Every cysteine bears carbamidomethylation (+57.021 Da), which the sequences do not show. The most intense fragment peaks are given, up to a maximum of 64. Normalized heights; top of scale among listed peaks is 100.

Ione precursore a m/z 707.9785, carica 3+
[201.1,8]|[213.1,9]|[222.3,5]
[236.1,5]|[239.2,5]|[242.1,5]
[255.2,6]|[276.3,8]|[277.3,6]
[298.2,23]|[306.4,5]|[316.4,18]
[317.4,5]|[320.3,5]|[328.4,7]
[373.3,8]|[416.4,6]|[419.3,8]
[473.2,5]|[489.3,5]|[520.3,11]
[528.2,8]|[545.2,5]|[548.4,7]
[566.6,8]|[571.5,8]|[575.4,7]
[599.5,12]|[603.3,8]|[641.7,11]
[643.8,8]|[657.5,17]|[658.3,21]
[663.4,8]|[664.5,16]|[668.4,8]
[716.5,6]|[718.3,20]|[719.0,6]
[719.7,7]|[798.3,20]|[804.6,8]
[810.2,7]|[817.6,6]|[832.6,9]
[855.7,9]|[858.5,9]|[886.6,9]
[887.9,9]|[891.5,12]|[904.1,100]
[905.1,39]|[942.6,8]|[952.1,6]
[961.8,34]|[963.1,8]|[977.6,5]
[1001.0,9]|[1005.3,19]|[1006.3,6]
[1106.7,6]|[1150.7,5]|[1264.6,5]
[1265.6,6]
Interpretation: LSDPDCGIDEESFHTIMR, 99%
Mods: only the fixed ones
Monoisotopic mass: 2120.9143 Da
Precursor mass error: -0.3 ppm
Protein: Condensin complex subunit 1 (NCAPD2, A0A8V0ZNH5)
Protein's organism: Gallus gallus
Observed mass: 2120.914 Da
Fragment ions: 201.1: b2, 298.2: b3-H2O, 306.4: y2, 316.4: b3, 373.3: b7 2+, 419.3: y3, 520.3: y4, 528.2: b5, 566.6: y9-H2O 2+, 575.4: y9 2+, 603.3: y15 3+, 641.7: y16 3+, 657.5: y5, 718.3: y12 2+, 798.3: y13 2+, 804.6: y6, 855.7: y14 2+, 858.5: b8, 891.5: y7, 904.1: y15 2+, 961.8: y16 2+, 1005.3: y17 2+, 1264.6: y10

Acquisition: The sample under study is from Gallus gallus. Proteolysis: trypsin. Mass spectrometer: LTQ Orbitrap Velos. Fragment m/z values are accurate only to about 0.5.